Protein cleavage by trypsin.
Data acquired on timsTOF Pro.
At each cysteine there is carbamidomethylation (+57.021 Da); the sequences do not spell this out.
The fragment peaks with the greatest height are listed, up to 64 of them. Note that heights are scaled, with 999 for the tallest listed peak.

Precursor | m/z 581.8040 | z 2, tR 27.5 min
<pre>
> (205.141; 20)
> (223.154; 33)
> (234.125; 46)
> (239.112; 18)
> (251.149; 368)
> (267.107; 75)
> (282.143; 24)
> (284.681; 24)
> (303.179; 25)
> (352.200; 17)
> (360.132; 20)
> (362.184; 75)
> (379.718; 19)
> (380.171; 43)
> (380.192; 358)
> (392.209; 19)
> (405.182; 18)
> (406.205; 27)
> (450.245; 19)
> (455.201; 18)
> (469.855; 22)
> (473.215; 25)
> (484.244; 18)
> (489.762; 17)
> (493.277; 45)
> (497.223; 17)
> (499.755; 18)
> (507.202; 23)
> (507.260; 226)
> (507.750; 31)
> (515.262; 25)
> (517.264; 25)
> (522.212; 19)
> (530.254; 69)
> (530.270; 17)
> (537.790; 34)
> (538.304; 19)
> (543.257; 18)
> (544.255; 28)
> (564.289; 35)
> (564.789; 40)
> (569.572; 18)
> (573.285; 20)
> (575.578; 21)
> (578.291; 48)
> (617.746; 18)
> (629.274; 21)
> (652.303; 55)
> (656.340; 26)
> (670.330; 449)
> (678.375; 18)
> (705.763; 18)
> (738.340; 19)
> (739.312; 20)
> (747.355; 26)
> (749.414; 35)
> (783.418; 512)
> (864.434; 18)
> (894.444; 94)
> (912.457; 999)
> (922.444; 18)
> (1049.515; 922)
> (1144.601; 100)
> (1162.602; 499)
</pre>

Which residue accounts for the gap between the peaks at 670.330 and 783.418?
The residue matching the gap of 113.088 is leucine or isoleucine (L/I), residue mass 113.084.

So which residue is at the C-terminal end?
Arginine, symbol R.

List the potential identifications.
LHELYGFQR
P(correct): 0.99

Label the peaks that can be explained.
223.154: a2, 239.112: HE-CO internal, 251.149: b2, 267.107: HE internal, 303.179: y2, 352.200: a3, 362.184: b3-H2O, 380.192: b3, 392.209: y6++, 450.245: y3, 493.277: b4, 543.257: HELY internal, 573.285: p-NH3++, 656.340: b5, 670.330: y5, 783.418: y6, 894.444: y7-H2O, 912.457: y7, 1049.515: y8, 1162.602: p